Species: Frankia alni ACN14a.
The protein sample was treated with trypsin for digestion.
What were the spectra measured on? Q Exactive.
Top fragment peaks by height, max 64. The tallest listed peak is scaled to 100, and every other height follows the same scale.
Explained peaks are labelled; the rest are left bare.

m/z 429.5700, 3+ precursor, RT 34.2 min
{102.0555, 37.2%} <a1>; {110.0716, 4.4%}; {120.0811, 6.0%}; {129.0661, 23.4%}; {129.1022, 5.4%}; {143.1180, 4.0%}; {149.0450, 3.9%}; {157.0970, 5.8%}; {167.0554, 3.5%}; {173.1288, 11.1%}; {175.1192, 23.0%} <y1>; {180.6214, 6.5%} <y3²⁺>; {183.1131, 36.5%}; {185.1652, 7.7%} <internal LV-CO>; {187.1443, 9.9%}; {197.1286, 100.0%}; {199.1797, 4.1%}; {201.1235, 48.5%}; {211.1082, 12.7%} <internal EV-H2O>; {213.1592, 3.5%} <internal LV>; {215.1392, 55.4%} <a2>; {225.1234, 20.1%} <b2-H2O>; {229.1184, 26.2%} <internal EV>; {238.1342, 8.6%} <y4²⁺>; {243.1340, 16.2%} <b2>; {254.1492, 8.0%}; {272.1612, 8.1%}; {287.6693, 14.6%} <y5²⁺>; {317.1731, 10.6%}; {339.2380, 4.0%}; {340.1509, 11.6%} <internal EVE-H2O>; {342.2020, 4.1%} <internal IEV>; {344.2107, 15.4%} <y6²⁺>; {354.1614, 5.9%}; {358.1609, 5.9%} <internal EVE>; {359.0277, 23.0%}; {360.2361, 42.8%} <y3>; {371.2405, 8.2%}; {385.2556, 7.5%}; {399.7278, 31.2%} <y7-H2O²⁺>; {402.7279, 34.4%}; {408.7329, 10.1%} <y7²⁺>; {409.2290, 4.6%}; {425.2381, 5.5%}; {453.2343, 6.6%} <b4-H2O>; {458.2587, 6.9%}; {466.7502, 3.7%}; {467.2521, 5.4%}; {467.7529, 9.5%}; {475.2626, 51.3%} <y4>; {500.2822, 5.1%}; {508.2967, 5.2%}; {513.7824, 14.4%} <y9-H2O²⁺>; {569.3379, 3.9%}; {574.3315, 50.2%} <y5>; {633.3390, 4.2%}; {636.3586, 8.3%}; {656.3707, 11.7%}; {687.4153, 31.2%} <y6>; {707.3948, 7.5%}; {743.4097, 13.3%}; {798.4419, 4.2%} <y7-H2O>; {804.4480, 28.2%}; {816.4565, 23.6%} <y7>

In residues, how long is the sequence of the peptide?
A total of 11 residues.

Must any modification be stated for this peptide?
No, nothing to report.

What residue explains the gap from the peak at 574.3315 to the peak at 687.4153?
The step is 113.0838; leucine or isoleucine (L/I) has residue mass 113.0841 and matches it.

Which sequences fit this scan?
EIEVELVDGKR
Match confidence: confident
Probable co-eluting peptide: LSGVDLPR, charge 2, m/z 428.75; its peaks: 201.1235 = b2, 385.2556 = y3, 500.2822 = y4, 656.3707 = y6, 743.4097 = y7